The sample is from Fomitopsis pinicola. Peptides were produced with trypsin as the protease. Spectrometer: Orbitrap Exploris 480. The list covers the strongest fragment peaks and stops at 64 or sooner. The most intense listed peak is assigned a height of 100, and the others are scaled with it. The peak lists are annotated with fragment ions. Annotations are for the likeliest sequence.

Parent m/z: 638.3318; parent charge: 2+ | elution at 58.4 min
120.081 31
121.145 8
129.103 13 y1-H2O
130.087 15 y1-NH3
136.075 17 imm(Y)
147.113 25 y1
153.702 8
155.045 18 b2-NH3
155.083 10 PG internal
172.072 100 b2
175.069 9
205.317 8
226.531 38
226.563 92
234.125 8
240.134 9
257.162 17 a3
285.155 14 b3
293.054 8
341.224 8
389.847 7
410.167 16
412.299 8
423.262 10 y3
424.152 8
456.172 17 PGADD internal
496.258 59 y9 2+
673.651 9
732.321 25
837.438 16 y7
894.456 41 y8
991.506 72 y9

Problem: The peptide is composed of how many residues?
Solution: 12 residues in total.

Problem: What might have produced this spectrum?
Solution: GNLPGADDLYIK (99%)

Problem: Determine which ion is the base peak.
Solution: The ion at m/z 172.072 is b2, corresponding to the first 2 residues (GN), charge 1+.

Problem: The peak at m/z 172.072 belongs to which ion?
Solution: The annotation at m/z 172.072 is b2, which stands for the first 2 residues (GN), charge 1+.